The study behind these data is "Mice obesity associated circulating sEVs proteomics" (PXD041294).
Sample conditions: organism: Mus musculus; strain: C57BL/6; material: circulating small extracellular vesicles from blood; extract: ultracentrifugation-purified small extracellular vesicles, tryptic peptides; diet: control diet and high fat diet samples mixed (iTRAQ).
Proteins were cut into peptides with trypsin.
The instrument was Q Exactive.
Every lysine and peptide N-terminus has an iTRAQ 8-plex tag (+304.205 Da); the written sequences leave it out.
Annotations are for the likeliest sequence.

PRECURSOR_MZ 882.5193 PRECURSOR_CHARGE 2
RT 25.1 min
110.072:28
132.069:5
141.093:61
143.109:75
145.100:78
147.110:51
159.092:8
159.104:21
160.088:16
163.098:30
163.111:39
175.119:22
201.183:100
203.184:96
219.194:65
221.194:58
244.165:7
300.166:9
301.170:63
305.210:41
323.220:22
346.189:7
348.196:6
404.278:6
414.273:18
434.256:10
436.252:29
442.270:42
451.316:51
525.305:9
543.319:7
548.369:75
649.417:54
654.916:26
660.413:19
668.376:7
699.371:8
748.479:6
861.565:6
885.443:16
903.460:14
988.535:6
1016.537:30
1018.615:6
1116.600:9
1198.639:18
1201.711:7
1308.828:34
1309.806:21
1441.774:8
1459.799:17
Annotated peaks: 451.316 -> y1 | 548.369 -> y2 | 649.417 -> y3 | 748.479 -> y4 | 861.565 -> y5 | 442.270 -> b1 | 543.319 -> b2 | 903.460 -> b5 | 1016.537 -> b6 | 525.305 -> b2-H2O | 699.371 -> b4-H2O | 885.443 -> b5-H2O | 1198.639 -> b8-H2O | 414.273 -> a1 | 110.072 -> imm H | 159.092 -> imm W | 305.210 -> cleaved tag
Likeliest peptide: HTSSWLVTPK
Estimated confidence: confident
Alternative assignments: none close
Calculated monoisotopic mass: 1763.0191 Da | Precursor neutral mass: 1763.024 Da | Order not shown by the fragments: S3-W5